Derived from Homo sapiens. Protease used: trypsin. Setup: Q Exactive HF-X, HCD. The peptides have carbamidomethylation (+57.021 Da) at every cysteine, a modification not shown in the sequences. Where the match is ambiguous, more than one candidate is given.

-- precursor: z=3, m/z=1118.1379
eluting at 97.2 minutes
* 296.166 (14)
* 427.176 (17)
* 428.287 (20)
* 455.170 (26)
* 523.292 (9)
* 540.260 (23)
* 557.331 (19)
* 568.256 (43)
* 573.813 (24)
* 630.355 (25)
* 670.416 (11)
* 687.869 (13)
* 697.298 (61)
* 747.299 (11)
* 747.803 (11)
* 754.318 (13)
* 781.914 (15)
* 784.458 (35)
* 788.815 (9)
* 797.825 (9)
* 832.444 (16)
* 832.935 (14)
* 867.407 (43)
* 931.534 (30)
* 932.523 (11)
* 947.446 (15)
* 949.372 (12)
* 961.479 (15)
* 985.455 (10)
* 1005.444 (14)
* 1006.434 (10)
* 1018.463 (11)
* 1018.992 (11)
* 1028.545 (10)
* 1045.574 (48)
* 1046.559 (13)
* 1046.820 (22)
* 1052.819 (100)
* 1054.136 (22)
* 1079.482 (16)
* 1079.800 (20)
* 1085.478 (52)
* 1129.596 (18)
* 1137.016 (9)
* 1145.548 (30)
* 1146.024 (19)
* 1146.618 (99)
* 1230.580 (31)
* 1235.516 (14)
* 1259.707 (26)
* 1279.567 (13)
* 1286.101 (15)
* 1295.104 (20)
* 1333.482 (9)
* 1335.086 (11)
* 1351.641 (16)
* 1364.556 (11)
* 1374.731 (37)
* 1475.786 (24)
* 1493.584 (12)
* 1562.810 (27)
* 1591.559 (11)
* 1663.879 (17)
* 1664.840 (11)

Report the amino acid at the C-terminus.
Arginine, R.

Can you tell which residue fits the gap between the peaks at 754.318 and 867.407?
A residue mass of 113.084, that of leucine or isoleucine (L/I), matches the observed gap of 113.089.

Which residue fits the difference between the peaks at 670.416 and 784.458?
Delta = 114.042; match: asparagine (N) (residue mass 114.043).

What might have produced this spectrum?
MADHLEGLS[+79.9663]S[+79.9663]DDEETSTDITNFNLEK[+4.0251]DR[+6.0201], 0.99

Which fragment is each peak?
296.166 y2+ | 428.287 y3+ | 557.331 y4+ | 670.416 y5+ | 784.458 y6+ | 931.534 y7+ | 1045.574 y8+ | 523.292 y8++ | 1146.618 y9+ | 573.813 y9++ | 1259.707 y10+ | 630.355 y10++ | 1374.731 y11+ | 687.869 y11++ | 1475.786 y12+ | 1562.810 y13+ | 781.914 y13++ | 1663.879 y14+ | 832.444 y14++ | 961.479 y16++ | 1018.992 y17++ | 455.170 b4+ | 568.256 b5+ | 697.298 b6+ | 754.318 b7+ | 867.407 b8+ | 1028.545 y8-NH3+ | 1129.596 y9-NH3+ | 1279.567 y22-H3PO4++ | 1333.482 b12-H3PO4+ | 1591.559 b14-H3PO4+ | 427.176 a4+ | 540.260 a5+ | 1085.478 p-H3PO4+++

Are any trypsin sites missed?
The peptide contains none.

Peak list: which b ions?
b4, b5, b6, b7 and b8.

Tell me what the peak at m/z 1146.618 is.
Ion y9+ is the peak at m/z 1146.618: the last 9 residues (TNFNLEKDR), charge 1+.

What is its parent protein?
PAX3- and PAX7-binding protein 1 (PAXBP1, Q9Y5B6), residues 549 to 576.